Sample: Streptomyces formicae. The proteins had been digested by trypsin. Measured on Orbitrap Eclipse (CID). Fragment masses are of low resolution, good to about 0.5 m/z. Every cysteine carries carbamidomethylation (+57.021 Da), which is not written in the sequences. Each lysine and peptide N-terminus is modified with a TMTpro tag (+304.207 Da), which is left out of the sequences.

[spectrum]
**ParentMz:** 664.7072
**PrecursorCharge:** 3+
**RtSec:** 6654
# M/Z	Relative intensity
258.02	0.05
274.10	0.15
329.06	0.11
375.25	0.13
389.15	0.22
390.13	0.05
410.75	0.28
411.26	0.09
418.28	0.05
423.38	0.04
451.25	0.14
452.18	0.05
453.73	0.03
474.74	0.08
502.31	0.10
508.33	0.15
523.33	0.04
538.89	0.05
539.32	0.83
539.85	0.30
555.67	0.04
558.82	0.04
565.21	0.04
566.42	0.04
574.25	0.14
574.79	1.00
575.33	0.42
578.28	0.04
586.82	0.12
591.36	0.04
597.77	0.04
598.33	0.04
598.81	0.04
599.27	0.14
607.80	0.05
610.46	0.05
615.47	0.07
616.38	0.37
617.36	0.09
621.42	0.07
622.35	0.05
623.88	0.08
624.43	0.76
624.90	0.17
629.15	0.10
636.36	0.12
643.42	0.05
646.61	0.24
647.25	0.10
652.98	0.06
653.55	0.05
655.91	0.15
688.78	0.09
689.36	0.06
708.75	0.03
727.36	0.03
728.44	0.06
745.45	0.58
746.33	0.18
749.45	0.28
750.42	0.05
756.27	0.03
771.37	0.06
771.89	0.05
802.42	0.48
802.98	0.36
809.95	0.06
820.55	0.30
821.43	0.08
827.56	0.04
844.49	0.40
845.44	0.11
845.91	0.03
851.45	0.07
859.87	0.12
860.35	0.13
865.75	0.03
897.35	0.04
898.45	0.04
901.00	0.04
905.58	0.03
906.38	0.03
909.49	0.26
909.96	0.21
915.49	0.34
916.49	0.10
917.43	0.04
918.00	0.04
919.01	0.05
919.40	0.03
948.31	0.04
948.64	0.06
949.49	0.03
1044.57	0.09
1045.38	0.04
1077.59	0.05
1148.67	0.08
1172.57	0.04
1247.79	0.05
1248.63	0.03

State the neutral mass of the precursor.
(m/z − 1.00728) × 3 = 1991.100 Da.

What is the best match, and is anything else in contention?
  LFALAQEAVENLDVR - 99%

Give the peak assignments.
- 574.79: b8^2+
- 539.32: b7^2+
- 624.43: b9^2+
- 745.45: y6
- 802.42: b12^2+
- 844.49: y7
- 616.38: y5
- 915.49: y8
- 820.55: b5
- 749.45: b4
- 410.75: b5^2+
- 909.49: b14^2+
- 389.15: y3
- 746.33: y6 M+1
- 274.10: y2
- 599.27: y5-NH3
- 375.25: b4^2+
- 860.35: b13^2+
- 586.82: y10^2+
- 636.36: b3
- 845.44: y7 M+1
- 502.31: y4
- 916.49: y8 M+1
- 1044.57: y9
- 617.36: y5 M+1
- 688.78: b10^2+
- 1148.67: b8
- 821.43: b5 M+1
- 948.64: b6
- 1247.79: b9
- 750.42: b4 M+1
- 1077.59: b7
- 390.13: y3 M+1
- 418.28: b1
- 598.33: y5-H2O
- 1172.57: y10
- 1045.38: y9 M+1
- 727.36: y6-H2O
- 1248.63: b9 M+1
- 949.49: b6 M+1